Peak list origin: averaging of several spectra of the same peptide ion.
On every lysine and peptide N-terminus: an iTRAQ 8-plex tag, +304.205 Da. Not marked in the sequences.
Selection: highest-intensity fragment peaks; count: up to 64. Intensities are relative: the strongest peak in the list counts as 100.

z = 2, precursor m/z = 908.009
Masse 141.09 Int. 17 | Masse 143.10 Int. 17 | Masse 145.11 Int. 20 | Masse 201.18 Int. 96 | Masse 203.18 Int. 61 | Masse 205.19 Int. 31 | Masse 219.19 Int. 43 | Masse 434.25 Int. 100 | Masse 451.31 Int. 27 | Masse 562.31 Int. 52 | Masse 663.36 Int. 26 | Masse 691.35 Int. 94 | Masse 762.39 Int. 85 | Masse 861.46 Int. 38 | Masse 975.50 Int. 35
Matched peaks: 451.31 [y1] | 434.25 [b1] | 562.31 [b2] | 691.35 [b3] | 762.39 [b4] | 861.46 [b5] | 975.50 [b6] | 663.36 [a3]
Top candidate: EQEAVNFLEK [0.99]
Mods: only the fixed ones
Calculated mass: 1814.0035 Da
Share of listed intensity explained: 62%
Bonds covered: 7 of 9
Stretches of unproven order: F7-E9

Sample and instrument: The sample is from Arabidopsis thaliana. Fragmented by HCD.